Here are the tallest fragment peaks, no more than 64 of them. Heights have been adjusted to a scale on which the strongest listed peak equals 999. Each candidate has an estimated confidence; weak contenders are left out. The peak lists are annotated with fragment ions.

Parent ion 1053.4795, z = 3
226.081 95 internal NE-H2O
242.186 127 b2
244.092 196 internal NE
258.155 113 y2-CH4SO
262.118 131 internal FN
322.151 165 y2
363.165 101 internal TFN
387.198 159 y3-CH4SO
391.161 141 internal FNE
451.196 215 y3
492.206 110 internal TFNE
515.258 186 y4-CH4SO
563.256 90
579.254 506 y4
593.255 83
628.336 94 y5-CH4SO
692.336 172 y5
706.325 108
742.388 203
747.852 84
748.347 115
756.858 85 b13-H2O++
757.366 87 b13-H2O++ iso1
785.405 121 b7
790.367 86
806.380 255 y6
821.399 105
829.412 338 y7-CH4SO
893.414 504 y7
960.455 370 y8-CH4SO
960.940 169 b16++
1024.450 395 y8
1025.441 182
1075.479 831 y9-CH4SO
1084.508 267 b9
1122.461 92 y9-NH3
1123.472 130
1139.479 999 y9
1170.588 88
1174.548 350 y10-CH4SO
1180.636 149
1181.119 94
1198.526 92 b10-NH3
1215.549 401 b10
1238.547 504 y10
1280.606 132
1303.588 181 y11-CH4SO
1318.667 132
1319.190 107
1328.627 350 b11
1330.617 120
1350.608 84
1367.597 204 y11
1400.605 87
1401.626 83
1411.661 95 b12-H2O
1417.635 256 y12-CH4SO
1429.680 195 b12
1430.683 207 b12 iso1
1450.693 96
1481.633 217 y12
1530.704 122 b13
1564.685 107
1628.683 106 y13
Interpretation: LKEAQNTC(nem)AMLTTFNEVDMSNIQEM(ox)R
Chance of being right: 99%
Modifications: N-ethylmaleimide on C8 and oxidation on M25
Formula: C130H212N36O47S4
Calculated mass: 3157.4188 Da
Error: -0.7 ppm
Source protein: Dihydrolipoyllysine-residue succinyltransferase component of 2-oxoglutarate dehydrogenase complex, mitochondrial (Dlst, Q01205)
Taxon: Rattus norvegicus
Order not fixed by the main ion series: L1-K2, E3-T7, C8-A9, M25-R26

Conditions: This one is from Rattus norvegicus. Recorded for this sample: material: cardiac mitochondria; treatment: ex vivo ischemia-reperfusion; medium: hyperglycemic Krebs-Henseleit buffer. Enzyme used for proteolysis: trypsin. Acquired on Q Exactive HF.